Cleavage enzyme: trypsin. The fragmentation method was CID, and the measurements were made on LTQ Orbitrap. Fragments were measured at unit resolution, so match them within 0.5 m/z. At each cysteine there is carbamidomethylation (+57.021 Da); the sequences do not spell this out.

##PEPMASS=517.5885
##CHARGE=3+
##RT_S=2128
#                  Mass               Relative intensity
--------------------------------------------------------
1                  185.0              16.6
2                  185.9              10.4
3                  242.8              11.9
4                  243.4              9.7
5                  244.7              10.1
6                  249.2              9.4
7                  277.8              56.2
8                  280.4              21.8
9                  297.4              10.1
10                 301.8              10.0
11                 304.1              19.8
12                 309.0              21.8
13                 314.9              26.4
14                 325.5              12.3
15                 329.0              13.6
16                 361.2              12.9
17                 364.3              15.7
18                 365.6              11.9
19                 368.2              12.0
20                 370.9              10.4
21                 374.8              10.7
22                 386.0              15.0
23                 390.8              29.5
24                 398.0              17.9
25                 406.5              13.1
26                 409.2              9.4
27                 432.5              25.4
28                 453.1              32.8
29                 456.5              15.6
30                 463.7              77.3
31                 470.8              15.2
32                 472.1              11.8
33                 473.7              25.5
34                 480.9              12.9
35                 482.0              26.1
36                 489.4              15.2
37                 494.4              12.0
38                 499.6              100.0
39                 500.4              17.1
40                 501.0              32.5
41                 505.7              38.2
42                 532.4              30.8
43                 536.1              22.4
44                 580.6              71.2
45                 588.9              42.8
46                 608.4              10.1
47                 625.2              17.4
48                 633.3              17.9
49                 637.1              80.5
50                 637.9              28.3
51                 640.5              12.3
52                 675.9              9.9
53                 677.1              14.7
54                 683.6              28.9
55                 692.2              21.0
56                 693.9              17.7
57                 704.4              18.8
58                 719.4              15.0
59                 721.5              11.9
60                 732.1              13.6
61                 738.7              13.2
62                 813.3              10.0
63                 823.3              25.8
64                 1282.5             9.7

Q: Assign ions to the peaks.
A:
ion	m/z
y3	453.1
y7	813.3
y9 2+	532.4
y10 2+	580.6
y11 2+	637.1
b2	277.8
b3	390.8
y8 2+ or b8 2+	463.7
b5 or y5	625.2

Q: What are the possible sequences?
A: YNIPHISTGDMFR, probability 0.99

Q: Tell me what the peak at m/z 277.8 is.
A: m/z 277.8 = b2; the first 2 residues (YN), charge 1+.